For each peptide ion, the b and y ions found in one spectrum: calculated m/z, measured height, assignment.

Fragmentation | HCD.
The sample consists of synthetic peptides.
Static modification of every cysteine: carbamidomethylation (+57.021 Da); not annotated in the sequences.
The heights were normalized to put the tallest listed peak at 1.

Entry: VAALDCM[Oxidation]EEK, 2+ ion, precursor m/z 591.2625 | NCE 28
1082.449,0.345 [y9]
1035.412,0.019 [b9]
1011.412,1.000 [y8]
940.375,0.544 [y7]
906.370,0.009 [b8]
827.291,0.985 [y6]
777.327,0.002 [b7]
712.264,0.255 [y5]
630.292,0.003 [b6]
552.233,0.043 [y4]
541.728,0.131 [y9 2+]
506.210,0.291 [y8 2+]
470.691,0.192 [y7 2+]
470.261,0.032 [b5]
414.149,0.031 [y6 2+]
405.198,0.026 [y3]
356.636,0.002 [y5 2+]
355.234,0.057 [b4]
276.155,0.046 [y2]
242.150,0.610 [b3]
171.113,0.884 [b2]
147.113,0.063 [y1]

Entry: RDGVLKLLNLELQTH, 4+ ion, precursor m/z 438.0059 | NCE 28
1009.615,0.011 [b9]
895.572,0.032 [b8]
782.488,0.055 [b7]
740.394,0.027 [y6]
669.404,0.110 [b6]
661.396,0.013 [y11 2+]
627.310,0.272 [y5]
626.375,0.111 [b11 2+]
604.854,0.013 [y10 2+]
561.853,0.319 [b10 2+]
541.309,0.431 [b5]
505.311,0.523 [b9 2+]
498.267,1.000 [y4]
474.289,0.058 [y12 3+]
448.290,0.273 [b8 2+]
428.225,0.250 [b4]
391.748,0.166 [b7 2+]
385.183,0.240 [y3]
374.905,0.012 [b10 3+]
370.701,0.025 [y6 2+]
337.210,0.019 [b9 3+]
335.206,0.015 [b6 2+]
329.157,0.164 [b3]
272.135,0.022 [b2]
271.158,0.008 [b5 2+]
257.124,0.566 [y2]
249.637,0.111 [y4 2+]
193.095,0.014 [y3 2+]
156.077,0.492 [y1]
129.066,0.006 [y2 2+]

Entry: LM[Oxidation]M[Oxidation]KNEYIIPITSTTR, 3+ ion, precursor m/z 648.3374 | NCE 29
1168.574,0.050 [b9]
1055.490,0.163 [b8]
1001.599,0.018 [y9]
942.406,0.133 [b7]
888.515,0.077 [y8]
841.943,0.002 [y14 2+]
779.343,0.039 [b6]
775.431,1.000 [y7]
740.383,0.002 [b12 2+]
678.378,0.070 [y6]
650.300,0.014 [b5]
633.317,0.008 [b10 2+]
584.791,0.015 [b9 2+]
565.294,0.209 [y5]
536.257,0.012 [b4]
528.249,0.121 [b8 2+]
471.707,0.174 [b7 2+]
464.246,0.034 [y4]
444.761,0.039 [y8 2+]
408.162,0.010 [b3]
390.175,0.014 [b6 2+]
388.219,0.297 [y7 2+]
377.214,0.008 [y3]
325.654,0.003 [b5 2+]
276.167,0.004 [y2]
261.127,0.014 [b2]
175.119,0.012 [y1]

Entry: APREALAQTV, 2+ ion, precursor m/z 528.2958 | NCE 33
938.505,0.068 [b9]
887.495,0.008 [y8]
837.458,0.917 [b8]
709.399,1.000 [b7]
638.362,0.759 [b6]
525.278,0.162 [b5]
469.756,0.050 [b9 2+]
454.241,0.050 [b4]
419.233,0.051 [b8 2+]
355.203,0.095 [b7 2+]
347.193,0.016 [y3]
325.198,0.035 [b3]
319.685,0.066 [b6 2+]
219.134,0.554 [y2]
169.097,0.013 [b2]
118.086,0.146 [y1]

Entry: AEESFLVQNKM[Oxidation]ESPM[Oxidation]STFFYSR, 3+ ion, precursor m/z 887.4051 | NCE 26
1509.689,0.232 [b13]
1422.657,0.084 [b12]
1367.594,0.066 [y11]
1238.551,0.083 [y10]
1230.564,0.145 [y20 2+]
1166.043,0.145 [y19 2+]
1151.519,0.619 [y9]
1122.527,0.178 [y18 2+]
1054.466,0.090 [y8]
1048.993,0.282 [y17 2+]
1018.484,0.049 [b9]
992.451,0.518 [y16 2+]
942.916,0.313 [y15 2+]
907.431,0.364 [y7]
878.887,0.247 [y14 2+]
821.866,0.182 [y13 2+]
820.399,0.146 [y6]
776.383,0.150 [b7]
719.351,0.205 [y5]
677.314,0.181 [b6]
619.779,0.139 [y10 2+]
576.263,1.000 [y9 2+]
572.283,0.208 [y4]
564.230,0.112 [b5]
425.214,0.144 [y3]
417.162,0.105 [b4]
330.130,0.168 [b3]
262.151,0.141 [y2]
201.087,0.434 [b2]
175.119,0.106 [y1]

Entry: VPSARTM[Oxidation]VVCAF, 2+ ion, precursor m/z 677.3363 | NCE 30
1254.597,0.102 [y11]
1188.586,0.109 [b11]
1157.544,0.228 [y10]
1117.549,0.267 [b10]
1070.512,0.038 [y9]
999.475,0.053 [y8]
957.519,1.000 [b9]
858.450,0.704 [b8]
759.382,0.310 [b7]
627.802,0.345 [y11 2+]
612.346,0.020 [b6]
595.291,0.059 [y5]
594.797,0.174 [b11 2+]
559.278,0.398 [b10 2+]
511.299,0.049 [b5]
496.222,0.115 [y4]
479.263,0.438 [b9 2+]
429.729,0.923 [b8 2+]
397.154,0.633 [y3]
380.195,0.447 [b7 2+]
284.160,0.038 [b3]
237.123,0.477 [y2]
197.128,0.148 [b2]
166.086,0.583 [y1]

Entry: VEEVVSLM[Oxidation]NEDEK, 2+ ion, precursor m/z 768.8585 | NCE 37
1308.599,0.015 [y11]
1179.556,0.022 [y10]
1080.488,0.104 [y9]
1017.492,0.066 [b9]
981.419,0.207 [y8]
894.387,0.059 [y7]
781.303,0.109 [y6]
634.268,0.173 [y5]
556.298,0.003 [b5]
520.225,0.079 [y4]
491.213,0.006 [y8 2+]
457.229,0.119 [b4]
447.697,0.006 [y7 2+]
391.182,0.112 [y3]
358.161,0.714 [b3]
276.155,0.100 [y2]
229.118,1.000 [b2]
147.113,0.044 [y1]

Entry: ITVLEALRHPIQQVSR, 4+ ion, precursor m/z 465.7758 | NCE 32
964.532,0.045 [y8]
896.556,0.010 [b8]
827.473,0.066 [y7]
823.478,0.016 [y14 2+]
773.944,1.000 [y13 2+]
730.421,0.033 [y6]
717.402,0.715 [y12 2+]
652.881,0.319 [y11 2+]
617.337,0.248 [y5]
583.004,0.135 [y15 3+]
560.820,0.049 [y9 2+]
549.321,0.100 [y14 3+]
516.299,0.127 [y13 3+]
489.278,0.079 [y4]
482.770,0.013 [y8 2+]
435.590,0.008 [y11 3+]
414.240,0.089 [y7 2+]
361.219,0.040 [y3]
314.207,0.013 [b3]
262.151,0.034 [y2]
215.139,0.092 [b2]
175.119,0.038 [y1]

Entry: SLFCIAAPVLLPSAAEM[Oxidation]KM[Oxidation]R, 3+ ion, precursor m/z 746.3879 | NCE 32
1474.776,0.090 [y13]
1278.654,0.079 [y11]
1165.570,0.131 [y10]
1052.486,1.000 [y9]
959.502,0.074 [b9]
958.505,0.437 [b18 2+]
955.434,0.109 [y8]
945.486,0.179 [y17 2+]
865.471,0.176 [y16 2+]
808.929,0.390 [y15 2+]
773.410,0.268 [y14 2+]
737.891,0.757 [y13 2+]
639.831,0.091 [y11 2+]
583.289,0.083 [y10 2+]
526.747,0.234 [y9 2+]
508.222,0.154 [b4]
348.192,0.185 [b3]
201.123,0.547 [b2]
175.119,0.402 [y1]

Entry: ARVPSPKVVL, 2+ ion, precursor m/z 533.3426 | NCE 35
835.515,0.218 [b8]
736.446,0.570 [b7]
555.386,0.016 [y5]
511.299,0.853 [b5]
467.795,0.288 [b9 2+]
418.261,1.000 [b8 2+]
368.727,0.200 [b7 2+]
330.239,0.009 [y3]
327.214,0.088 [b3]
304.679,0.063 [b6 2+]
256.153,0.016 [b5 2+]
231.170,0.192 [y2]
228.146,0.067 [b2]
132.102,0.034 [y1]

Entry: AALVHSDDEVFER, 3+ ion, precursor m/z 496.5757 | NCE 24
1133.486,0.025 [y9]
1037.490,0.035 [b10]
996.427,0.100 [y8]
938.421,0.311 [b9]
909.395,0.028 [y7]
809.379,0.063 [b8]
794.368,0.026 [y6]
708.841,0.389 [y12 2+]
694.352,0.014 [b7]
679.341,0.045 [y5]
673.323,1.000 [y11 2+]
616.781,0.242 [y10 2+]
579.325,0.004 [b6]
567.247,0.424 [y9 2+]
550.298,0.201 [y4]
519.249,0.010 [b10 2+]
498.717,0.002 [y8 2+]
492.293,0.017 [b5]
469.714,0.067 [b9 2+]
451.230,0.666 [y3]
405.193,0.021 [b8 2+]
397.688,0.002 [y6 2+]
355.234,0.006 [b4]
347.680,0.007 [b7 2+]
340.174,0.001 [y5 2+]
304.162,0.086 [y2]
275.653,0.061 [y4 2+]
256.166,0.035 [b3]
246.650,0.003 [b5 2+]
226.119,0.067 [y3 2+]
175.119,0.049 [y1]
143.081,0.236 [b2]